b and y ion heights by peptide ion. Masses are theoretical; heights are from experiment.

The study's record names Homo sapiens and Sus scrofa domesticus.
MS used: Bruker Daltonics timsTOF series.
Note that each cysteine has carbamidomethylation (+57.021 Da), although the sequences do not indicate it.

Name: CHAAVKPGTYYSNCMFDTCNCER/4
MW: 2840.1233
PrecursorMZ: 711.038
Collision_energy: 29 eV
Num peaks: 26
298.097 50 b2
304.162 71 y2
369.134 45 b3
369.637 73 y5²⁺
420.160 47 y6²⁺
440.171 56 b4
464.192 54 y3
477.674 58 y7²⁺
539.240 47 b5
543.263 53 b10²⁺
551.208 78 y8²⁺
578.235 73 y4
624.795 70 b11²⁺
667.334 57 b6
668.311 46 b12²⁺
725.333 86 b13²⁺
738.266 59 y5
805.348 26 b14²⁺
839.313 56 y6
870.868 12 b15²⁺
954.340 41 y7
1001.916 66 b17²⁺
1052.440 74 b18²⁺
1085.520 20 b10
1101.409 100 y8
1132.455 50 b19²⁺

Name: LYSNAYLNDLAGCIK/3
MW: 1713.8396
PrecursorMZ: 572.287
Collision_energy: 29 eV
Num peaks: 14
260.197 29 y2
277.155 48 b2
420.228 23 y3
477.249 38 y4
548.286 100 y5
549.267 34 b5
661.370 54 y6
712.330 12 b6
776.397 18 y7
825.414 16 b7
890.440 16 y8
1003.524 37 y9
1054.484 25 b9
1166.587 5 y10

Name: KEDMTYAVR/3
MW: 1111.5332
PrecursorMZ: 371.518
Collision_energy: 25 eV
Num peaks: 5
345.224 91 y3
373.172 77 b3
508.288 80 y4
605.260 100 b5
609.336 68 y5

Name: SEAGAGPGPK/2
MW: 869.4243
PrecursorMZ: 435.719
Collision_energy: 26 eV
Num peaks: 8
217.082 44 b2
244.166 39 y2
398.240 20 y4
455.261 25 y5
526.298 28 y6
583.320 40 y7
654.357 100 y8
783.400 28 y9

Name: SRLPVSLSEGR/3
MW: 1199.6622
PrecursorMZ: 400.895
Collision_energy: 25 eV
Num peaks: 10
244.140 80 b2
357.224 45 b3
361.183 25 y3
448.215 100 y4
553.346 41 b5
561.299 47 y5
640.378 57 b6
648.331 94 y6
747.400 26 y7
753.462 30 b7

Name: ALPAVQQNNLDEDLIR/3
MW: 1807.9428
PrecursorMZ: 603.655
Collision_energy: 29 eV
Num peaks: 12
288.203 47 y2
401.287 94 y3
452.287 41 b5
516.314 85 y4
580.345 42 b6
645.357 100 y5
728.873 95 y12²⁺
760.384 83 y6
812.918 82 y14²⁺
873.468 78 y7
936.490 55 b9
987.511 47 y8